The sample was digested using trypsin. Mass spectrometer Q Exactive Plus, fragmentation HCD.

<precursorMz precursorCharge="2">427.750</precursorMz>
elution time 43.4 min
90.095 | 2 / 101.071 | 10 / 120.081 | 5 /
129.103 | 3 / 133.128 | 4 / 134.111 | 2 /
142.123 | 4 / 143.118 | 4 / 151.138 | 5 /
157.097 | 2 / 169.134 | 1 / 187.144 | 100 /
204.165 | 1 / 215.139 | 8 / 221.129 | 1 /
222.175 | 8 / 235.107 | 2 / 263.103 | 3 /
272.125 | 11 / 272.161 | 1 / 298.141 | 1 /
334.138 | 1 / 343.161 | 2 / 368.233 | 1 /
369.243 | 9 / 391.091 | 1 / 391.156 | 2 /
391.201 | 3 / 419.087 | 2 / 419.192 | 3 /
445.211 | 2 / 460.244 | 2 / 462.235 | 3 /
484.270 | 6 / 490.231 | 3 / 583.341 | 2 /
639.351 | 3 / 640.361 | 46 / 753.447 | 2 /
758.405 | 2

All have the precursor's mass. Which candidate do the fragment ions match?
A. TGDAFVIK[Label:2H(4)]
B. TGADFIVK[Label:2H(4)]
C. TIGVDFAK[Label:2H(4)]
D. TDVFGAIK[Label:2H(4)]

Answer: C
A count of matched b and y ions gives 2 for A, 2 for B, 9 for C and 2 for D.

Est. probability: 99%
Identified fragments:
120.08: imm F
129.10: internal GV-CO
133.13: y1-H2O
134.11: y1-NH3
151.14: y1
157.10: internal GV
187.14: a2
204.17: y2-H2O
215.14: b2
222.18: y2
235.11: internal DF-CO
263.10: internal DF
272.13: internal GVD
272.16: b3
334.14: internal DFA
369.24: y3
419.19: internal GVDF
484.27: y4
583.34: y5
640.36: y6
753.45: y7